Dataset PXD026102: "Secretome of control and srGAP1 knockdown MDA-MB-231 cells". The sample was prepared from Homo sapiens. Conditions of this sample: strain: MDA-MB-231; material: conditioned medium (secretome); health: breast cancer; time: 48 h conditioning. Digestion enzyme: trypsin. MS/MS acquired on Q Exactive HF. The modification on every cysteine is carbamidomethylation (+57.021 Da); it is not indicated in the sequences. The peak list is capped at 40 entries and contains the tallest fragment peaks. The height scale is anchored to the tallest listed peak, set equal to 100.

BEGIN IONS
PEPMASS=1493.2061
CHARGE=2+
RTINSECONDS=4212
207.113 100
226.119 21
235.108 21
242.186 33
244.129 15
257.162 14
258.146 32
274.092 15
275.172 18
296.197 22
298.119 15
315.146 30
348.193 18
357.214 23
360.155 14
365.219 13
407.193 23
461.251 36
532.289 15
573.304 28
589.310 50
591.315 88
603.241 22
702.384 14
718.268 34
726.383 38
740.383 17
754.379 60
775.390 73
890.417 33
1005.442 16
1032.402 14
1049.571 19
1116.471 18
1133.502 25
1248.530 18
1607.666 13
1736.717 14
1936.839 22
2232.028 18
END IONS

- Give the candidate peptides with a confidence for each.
  #1 SFIKDYPVVSIEDPFDQDDWGAWQK (almost certain, 99%)

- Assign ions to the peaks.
  275.17 -> y2, 461.25 -> y3, 532.29 -> y4, 589.31 -> y5, 775.39 -> y6, 890.42 -> y7, 1005.44 -> y8, 1133.50 -> y9, 1248.53 -> y10, 1607.67 -> y13, 1736.72 -> y14, 1936.84 -> y16, 2232.03 -> y19, 235.11 -> b2, 348.19 -> b3, 591.32 -> b5, 754.38 -> b6, 1049.57 -> b9, 257.16 -> y2-H2O, 258.15 -> y2-NH3, 1116.47 -> y9-NH3, 573.30 -> b5-H2O, 207.11 -> a2, 726.38 -> a6, 242.19 -> internal IK, 244.13 -> internal KD, 296.20 -> internal PVV, 315.15 -> internal WQ, 357.21 -> internal IKD, 360.16 -> internal DPF, 407.19 -> internal KDY, 603.24 -> internal PFDQD, 718.27 -> internal PFDQDD

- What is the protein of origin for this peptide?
  Alpha-enolase (ENO1, P06733), residues 282 to 306.

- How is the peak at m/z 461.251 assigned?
  For m/z 461.251, the assignment is y3: the last 3 residues (WQK), charge 1+.